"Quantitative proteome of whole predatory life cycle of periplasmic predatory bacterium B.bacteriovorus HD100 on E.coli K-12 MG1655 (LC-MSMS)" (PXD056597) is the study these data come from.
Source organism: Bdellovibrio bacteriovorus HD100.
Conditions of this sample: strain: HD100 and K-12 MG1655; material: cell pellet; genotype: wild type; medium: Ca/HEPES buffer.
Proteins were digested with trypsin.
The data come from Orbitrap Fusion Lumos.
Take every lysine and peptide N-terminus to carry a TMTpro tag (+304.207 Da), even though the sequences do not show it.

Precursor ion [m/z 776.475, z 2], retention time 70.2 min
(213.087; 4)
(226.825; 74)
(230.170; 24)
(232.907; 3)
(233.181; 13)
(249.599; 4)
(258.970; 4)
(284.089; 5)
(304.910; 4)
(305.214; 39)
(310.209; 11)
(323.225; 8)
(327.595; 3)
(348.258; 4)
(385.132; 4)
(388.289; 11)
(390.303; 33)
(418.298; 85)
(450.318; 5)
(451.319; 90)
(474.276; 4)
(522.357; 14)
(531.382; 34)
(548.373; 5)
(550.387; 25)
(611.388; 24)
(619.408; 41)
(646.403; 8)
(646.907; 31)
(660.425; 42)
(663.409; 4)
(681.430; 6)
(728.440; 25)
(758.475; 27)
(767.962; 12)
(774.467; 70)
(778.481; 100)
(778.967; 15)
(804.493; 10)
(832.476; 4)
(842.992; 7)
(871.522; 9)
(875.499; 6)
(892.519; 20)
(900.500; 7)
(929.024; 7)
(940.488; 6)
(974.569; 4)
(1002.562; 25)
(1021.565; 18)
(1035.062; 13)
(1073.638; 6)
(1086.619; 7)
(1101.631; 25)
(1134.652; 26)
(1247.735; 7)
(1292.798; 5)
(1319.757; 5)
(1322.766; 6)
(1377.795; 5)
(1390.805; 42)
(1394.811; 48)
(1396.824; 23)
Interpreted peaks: y1 +K (451.319); y2 +V (550.387); y3 +M (681.430); y4 +P (778.481); y5 +N (892.519); y6 +E (1021.565); y7 +I (1134.652); b1 +I (418.298); b2 +I (531.382); b3 +E (660.425); b4 +N (774.467); b5 +P (871.522); b6 +M (1002.562); b7 +V (1101.631); y5-NH3 (875.499); a1 (390.303); a6 (974.569); a7 (1073.638); p-NH3++ (767.962); cleaved tag (305.214)
Sequence: IIENPMVK
Reliability: confident, 99%
Modified residues: only the fixed ones; Calculated mass: 1550.9351 Da; Matched intensity: 54%; Bond coverage: 7 of 7; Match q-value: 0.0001; Order not shown by the fragments: none